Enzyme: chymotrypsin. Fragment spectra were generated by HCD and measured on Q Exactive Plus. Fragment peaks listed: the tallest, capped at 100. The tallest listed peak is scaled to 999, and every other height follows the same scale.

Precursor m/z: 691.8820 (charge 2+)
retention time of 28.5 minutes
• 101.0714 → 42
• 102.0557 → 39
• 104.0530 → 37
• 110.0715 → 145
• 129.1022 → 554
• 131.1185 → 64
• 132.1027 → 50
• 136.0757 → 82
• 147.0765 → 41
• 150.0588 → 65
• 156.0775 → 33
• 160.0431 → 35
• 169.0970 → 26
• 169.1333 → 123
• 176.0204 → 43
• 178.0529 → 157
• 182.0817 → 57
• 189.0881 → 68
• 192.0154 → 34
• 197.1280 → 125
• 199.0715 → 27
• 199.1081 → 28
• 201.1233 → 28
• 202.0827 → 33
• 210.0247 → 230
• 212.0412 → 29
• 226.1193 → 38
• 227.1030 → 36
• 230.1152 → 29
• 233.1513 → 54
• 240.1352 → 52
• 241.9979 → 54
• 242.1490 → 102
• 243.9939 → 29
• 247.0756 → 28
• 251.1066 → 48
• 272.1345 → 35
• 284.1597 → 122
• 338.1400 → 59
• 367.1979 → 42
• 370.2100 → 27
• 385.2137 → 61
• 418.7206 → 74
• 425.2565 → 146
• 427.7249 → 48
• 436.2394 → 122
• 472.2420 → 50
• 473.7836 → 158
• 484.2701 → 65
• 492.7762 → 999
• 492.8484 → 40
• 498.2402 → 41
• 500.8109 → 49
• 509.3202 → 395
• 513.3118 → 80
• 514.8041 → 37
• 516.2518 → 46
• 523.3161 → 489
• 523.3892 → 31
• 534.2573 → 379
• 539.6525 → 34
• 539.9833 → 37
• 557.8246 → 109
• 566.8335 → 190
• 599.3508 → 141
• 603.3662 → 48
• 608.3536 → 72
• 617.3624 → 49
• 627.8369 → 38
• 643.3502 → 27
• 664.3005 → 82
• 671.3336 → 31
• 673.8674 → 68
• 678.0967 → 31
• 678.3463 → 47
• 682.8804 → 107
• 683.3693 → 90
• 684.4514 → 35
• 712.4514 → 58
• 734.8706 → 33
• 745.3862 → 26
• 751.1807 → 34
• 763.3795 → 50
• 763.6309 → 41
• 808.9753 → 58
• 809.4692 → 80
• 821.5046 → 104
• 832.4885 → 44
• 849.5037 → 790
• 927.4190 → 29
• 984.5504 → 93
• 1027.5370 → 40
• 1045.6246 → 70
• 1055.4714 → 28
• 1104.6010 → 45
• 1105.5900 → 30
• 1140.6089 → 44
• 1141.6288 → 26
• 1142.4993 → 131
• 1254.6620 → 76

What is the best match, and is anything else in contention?
KNLSRIHPVSTM (prob. 99%)

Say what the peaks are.
| m/z | ion |
|---|---|
| 150.0588 | y1 |
| 251.1066 | y2 |
| 338.1400 | y3 |
| 534.2573 | y5 |
| 1027.5370 | y9 |
| 1140.6089 | y10 |
| 1254.6620 | y11 |
| 627.8369 | y11^2 |
| 712.4514 | b6 |
| 849.5037 | b7 |
| 425.2565 | b7^2 |
| 473.7836 | b8^2 |
| 1045.6246 | b9 |
| 523.3161 | b9^2 |
| 566.8335 | b10^2 |
| 617.3624 | b11^2 |
| 516.2518 | y5-18 |
| 226.1193 | b2-17 |
| 832.4885 | b7-17 |
| 514.8041 | b9-17^2 |
| 557.8246 | b10-18^2 |
| 608.3536 | b11-18^2 |
| 684.4514 | a6 |
| 682.8804 | precursor-18^2 |
| 683.3693 | precursor-17^2 |
| 284.1597 | int. PVS |
| 104.0530 | immonium M |
| 110.0715 | immonium H |

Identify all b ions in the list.
b6, b7, b8, b9, b10 and b11.

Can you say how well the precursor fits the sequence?
The error is -0.4 ppm relative to the theoretical m/z of 691.8823.

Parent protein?
L-lactate dehydrogenase B chain (LDHB, P07195), residues 266 to 277.

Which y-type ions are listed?
y1, y2, y3, y5, y9, y10 and y11.